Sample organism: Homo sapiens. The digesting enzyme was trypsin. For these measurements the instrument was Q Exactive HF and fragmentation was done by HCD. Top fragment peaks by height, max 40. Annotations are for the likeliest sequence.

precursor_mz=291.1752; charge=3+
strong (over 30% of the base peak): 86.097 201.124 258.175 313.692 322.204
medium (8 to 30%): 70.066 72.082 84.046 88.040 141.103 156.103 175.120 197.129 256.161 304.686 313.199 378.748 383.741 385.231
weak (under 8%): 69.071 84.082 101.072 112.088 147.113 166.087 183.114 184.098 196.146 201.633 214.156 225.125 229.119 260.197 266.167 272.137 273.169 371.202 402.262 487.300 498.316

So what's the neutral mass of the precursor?
The neutral mass is 870.504 Da, from (m/z − 1.00728) × 3.

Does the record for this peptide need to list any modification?
None.

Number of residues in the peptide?
7 residues in total.

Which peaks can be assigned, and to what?
y1 at 175.120, y3 at 402.262, y3++ at 201.633, y4++ at 258.175, y5++ at 322.204, y6++ at 378.748, b2 at 229.119, y3-NH3 at 385.231, y4-NH3 at 498.316, y5-NH3++ at 313.692, a1 at 88.040, a2 at 201.124, imm Q-NH3 at 84.046, imm L/I at 86.097, imm Q at 101.072, imm R-NH3 at 112.088

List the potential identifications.
DIQLARR (99%)

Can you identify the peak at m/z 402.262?
The peak at m/z 402.262 is the ion y3, which here means the last 3 residues (ARR), charge 1+.

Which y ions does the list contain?
y1, y3, y4, y5 and y6.

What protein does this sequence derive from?
Histone H3.3 (H3-3A, P84243), residues 124 to 130; it is shared, with other genes numbering 4.